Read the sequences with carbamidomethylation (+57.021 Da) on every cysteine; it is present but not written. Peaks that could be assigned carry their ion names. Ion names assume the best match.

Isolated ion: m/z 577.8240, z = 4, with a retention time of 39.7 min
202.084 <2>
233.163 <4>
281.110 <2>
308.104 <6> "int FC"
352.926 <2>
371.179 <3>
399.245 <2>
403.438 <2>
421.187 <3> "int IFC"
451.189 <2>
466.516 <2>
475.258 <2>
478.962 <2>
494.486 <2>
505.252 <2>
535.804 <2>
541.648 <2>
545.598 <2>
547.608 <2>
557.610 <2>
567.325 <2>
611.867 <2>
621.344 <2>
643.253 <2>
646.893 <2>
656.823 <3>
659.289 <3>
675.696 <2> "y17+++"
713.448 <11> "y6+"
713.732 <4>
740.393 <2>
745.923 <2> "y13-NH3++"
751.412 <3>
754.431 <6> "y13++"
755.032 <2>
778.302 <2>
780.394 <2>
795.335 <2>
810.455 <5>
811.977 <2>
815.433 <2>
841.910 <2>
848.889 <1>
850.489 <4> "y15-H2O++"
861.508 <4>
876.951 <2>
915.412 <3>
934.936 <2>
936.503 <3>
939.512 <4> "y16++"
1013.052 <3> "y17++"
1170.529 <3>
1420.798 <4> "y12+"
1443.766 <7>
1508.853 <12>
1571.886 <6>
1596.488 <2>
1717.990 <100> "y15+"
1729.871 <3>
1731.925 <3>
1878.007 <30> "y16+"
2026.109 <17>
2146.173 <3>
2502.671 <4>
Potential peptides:
- GIIFCPISEAIKEHPELVKK (probable)
Formula: C106H174N26O29S | Monoisotopic mass: 2307.2661 Da | Precursor mass error: +0.4 ppm | Cleavages seen: 6 of 19 | Measured neutral mass: 2307.267 Da | Order not shown by the fragments: G1-I3, P6-I7, E9-H14, P15-K20

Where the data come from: Species sampled: Flavobacterium johnsoniae. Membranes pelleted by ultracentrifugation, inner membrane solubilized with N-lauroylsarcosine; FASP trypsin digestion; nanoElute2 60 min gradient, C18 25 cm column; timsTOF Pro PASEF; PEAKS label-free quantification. Digestion enzyme: trypsin. The spectra were recorded on timsTOF Pro.